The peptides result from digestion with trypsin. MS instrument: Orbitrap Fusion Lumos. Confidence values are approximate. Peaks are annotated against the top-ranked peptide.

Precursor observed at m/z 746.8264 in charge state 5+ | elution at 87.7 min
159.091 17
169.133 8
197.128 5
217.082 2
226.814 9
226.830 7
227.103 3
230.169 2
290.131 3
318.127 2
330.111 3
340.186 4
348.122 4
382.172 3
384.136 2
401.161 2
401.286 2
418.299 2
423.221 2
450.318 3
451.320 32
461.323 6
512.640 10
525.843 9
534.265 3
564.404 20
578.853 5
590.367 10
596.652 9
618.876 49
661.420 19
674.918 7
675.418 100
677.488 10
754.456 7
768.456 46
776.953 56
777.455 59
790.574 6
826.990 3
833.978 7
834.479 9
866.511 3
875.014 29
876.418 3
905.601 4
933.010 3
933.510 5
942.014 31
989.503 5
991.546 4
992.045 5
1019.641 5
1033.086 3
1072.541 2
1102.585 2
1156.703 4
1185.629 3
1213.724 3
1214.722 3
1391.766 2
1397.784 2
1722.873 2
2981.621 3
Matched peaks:
451.320 → y1 +K(+304.21)
564.404 → y2 +I
677.488 → y3 +L
790.574 → y4 +L
905.601 → y5 +D
1019.641 → y6 +N
1156.703 → y7 +H
578.853 → y7++
1213.724 → y8 +G
776.953 → y11++ +PEL
875.014 → y13++ +PV
418.299 → b1 +(+304.21)-L
461.323 → b3++ +K(+304.21)A
525.843 → b4++ +E
590.367 → b5++ +E
618.876 → b6++ +G
675.418 → b7++ +I
768.456 → b8++ +W
833.978 → b9++ +M
942.014 → b11++ +TD
991.546 → b12++ +V
933.010 → b11-H2O++
933.510 → b11-NH3++
169.133 → VP-CO internal
197.128 → VP internal
217.082 → TD internal
227.103 → PE internal
290.131 → WM-CO internal
318.127 → WM internal
330.111 → MTD-H2O internal
340.186 → PEL internal
348.122 → MTD internal
423.221 → PVPE internal
534.265 → PELGH internal
159.091 → Imm-W
777.455 → y11++ isotope
834.479 → b9++ isotope
992.045 → b12++ isotope
1214.722 → y8 isotope
Top candidate: (+304.21)-LK(+304.21)AEEGIWMTDVPVPELGHNDLLIK(+304.21)
Reliability: confident
Modifications: a TMTpro tag on the N-terminus, a TMTpro tag on K2 and a TMTpro tag on K25; Chemical formula: C152[13C]21H280N34[15N]6O47S; Mass error: -1.1 ppm; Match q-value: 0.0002; Neutral mass: 3729.096 Da; Order not fixed by the main ion series: K2-A3, T10-D11, P13-V14, P15-L17